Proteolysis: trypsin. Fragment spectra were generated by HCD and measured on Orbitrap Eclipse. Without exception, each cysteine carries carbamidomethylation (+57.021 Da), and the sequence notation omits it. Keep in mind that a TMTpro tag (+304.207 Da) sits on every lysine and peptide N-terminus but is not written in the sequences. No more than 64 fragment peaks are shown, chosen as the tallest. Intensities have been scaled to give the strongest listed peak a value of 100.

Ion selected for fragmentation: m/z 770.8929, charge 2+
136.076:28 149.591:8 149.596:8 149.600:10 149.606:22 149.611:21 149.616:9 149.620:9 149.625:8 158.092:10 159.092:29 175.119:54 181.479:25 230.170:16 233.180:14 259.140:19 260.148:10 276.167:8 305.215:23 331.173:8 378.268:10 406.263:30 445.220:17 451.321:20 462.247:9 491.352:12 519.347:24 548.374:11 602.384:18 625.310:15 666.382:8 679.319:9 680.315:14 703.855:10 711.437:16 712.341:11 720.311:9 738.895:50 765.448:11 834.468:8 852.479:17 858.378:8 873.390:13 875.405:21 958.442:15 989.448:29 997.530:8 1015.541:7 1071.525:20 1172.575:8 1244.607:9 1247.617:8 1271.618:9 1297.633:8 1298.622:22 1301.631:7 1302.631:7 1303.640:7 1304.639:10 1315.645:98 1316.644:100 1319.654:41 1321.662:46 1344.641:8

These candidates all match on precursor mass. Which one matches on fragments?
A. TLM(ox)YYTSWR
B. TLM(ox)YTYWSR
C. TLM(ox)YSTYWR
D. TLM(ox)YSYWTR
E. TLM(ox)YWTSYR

Option D, TLM(ox)YSYWTR. Matched b and y ions by option: 6 for A, 6 for B, 7 for C, 9 for D and 7 for E.

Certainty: 99%
Assignments:
175.119: y1
276.167: y2
462.247: y3
625.310: y4
712.341: y5
875.405: y6
406.263: b1
519.347: b2
666.382: b3
158.092: y1-NH3
259.140: y2-NH3
445.220: y3-NH3
858.378: y6-NH3
958.442: y7-CH4SO
1071.525: y8-CH4SO
602.384: b3-CH4SO
765.448: b4-CH4SO
852.479: b5-CH4SO
1015.541: b6-CH4SO
1247.617: b7-H2O
378.268: a1
491.352: a2
738.895: precursor-CH4SO 2+
136.076: immonium Y
159.092: immonium W
305.215: cleaved tag